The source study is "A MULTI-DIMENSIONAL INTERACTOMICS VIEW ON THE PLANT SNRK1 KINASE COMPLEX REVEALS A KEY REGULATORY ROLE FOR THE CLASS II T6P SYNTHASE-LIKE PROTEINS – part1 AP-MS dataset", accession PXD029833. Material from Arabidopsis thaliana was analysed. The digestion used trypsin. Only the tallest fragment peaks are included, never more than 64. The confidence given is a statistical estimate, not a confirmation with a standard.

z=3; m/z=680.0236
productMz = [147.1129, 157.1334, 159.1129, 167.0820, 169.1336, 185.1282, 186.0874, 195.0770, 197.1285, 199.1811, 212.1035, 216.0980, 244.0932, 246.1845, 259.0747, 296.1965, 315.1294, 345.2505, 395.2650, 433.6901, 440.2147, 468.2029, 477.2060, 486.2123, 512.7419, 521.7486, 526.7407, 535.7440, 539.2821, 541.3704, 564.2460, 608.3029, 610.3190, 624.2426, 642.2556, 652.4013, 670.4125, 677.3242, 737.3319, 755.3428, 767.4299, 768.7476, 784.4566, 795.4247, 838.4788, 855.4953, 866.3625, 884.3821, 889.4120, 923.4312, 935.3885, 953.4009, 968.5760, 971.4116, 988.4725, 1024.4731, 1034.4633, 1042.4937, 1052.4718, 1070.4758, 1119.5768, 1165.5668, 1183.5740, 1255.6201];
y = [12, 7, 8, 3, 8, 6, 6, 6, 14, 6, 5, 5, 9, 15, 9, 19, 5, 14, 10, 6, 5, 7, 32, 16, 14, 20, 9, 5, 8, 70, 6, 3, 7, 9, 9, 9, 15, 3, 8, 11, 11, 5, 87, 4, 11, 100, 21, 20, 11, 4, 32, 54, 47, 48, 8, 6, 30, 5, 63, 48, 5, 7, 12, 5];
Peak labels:
mz,ion
855.4953,y8
784.4566,y7
541.3704,y5
1052.4718,b9-H2O
953.4009,b8-H2O
971.4116,b8
1070.4758,b9
968.5760,y9
477.2060,b8-H2O^2
866.3625,b7-H2O
884.3821,b7
296.1965,internal-PVV
486.2123,b8^2
670.4125,y6
246.1845,y2
197.1285,internal-PV
345.2505,y3
1183.5740,b10
147.1129,y1
755.3428,b6
767.4299,y14^2
395.2650,internal-PVVV
624.2426,b5-H2O
652.4013,y6-H2O
244.0932,internal-NE
259.0747,b2-H2O
526.7407,b9-H2O^2
642.2556,b5
737.3319,b6-H2O
169.1336,internal-PV-CO
1165.5668,b10-H2O
157.1334,internal-LA-CO
433.6901,b7-H2O^2
186.0874,internal-AN
185.1282,internal-LA
315.1294,internal-ANE
440.2147,internal-NEPV
216.0980,internal-NE-CO
535.7440,b9^2
1042.4937,a9
Possible peptides:
1. EM[Oxidation]LDHLESVLANEPVVVK [almost certain, 99%]
Modified residues: oxidation on M2 | Chemical formula: C89H148N22O30S | Precursor mass error: +1.8 ppm | Cleavages seen: 13 of 17 | Precursor neutral mass: 2037.049 Da